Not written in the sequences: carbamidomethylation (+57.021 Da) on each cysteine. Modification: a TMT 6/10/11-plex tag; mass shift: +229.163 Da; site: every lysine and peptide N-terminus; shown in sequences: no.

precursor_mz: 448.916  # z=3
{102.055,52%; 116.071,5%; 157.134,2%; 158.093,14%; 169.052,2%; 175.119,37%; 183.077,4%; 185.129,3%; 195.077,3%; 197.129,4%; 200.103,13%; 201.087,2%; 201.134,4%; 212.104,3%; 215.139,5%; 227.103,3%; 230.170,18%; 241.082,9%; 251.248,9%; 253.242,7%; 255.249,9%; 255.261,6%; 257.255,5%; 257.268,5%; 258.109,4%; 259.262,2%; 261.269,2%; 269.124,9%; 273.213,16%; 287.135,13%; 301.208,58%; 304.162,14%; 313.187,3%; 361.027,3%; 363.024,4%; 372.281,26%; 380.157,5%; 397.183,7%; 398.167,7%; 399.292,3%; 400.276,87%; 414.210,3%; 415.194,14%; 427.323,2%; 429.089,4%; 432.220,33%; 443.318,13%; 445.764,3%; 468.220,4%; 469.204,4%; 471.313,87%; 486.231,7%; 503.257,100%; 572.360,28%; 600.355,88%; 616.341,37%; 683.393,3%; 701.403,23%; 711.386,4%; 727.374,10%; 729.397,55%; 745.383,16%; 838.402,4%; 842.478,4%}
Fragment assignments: 175.12 = y1 +R | 304.16 = y2 +E | 432.22 = y3 +Q | 503.26 = y4 +A | 616.34 = y5 +L | 745.38 = y6 +E | 301.21 = b1 +A | 400.28 = b2 +V | 471.31 = b3 +A | 600.36 = b4 +E | 729.40 = b5 +E | 842.48 = b6 +L | 158.09 = y1-NH3 | 287.14 = y2-NH3 | 414.21 = y3-H2O | 415.19 = y3-NH3 | 486.23 = y4-NH3 | 727.37 = y6-H2O | 711.39 = b5-H2O | 273.21 = a1 | 372.28 = a2 | 443.32 = a3 | 572.36 = a4 | 701.40 = a5 | 157.13 = internal-LA-CO | 183.08 = internal-AE-H2O | 185.13 = internal-LA | 200.10 = internal-AQ | 201.09 = internal-AE | 258.11 = internal-QE | 313.19 = internal-LAQ | 102.06 = imm(E) | 230.17 = cleaved tag
Proposed peptides:
  AVAEELAQER 0.99
Modified residues: only the fixed ones
Formula: C54[13C]4H98N15[15N]O20
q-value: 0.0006
Order not shown by the fragments: none

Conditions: This sample is of Cyprinodon variegatus origin. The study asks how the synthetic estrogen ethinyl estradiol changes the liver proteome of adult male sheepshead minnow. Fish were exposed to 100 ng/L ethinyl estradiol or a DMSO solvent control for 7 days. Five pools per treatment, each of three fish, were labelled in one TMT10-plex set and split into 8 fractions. Recorded for this sample: run type: fraction series; material: liver; sex: male; TMT mix: 5 ethinyl estradiol 100 ng/L pools and 5 solvent control (DMSO) pools; time: 7 days exposure. Proteins were digested with trypsin. What were the spectra measured on? LTQ Orbitrap Elite.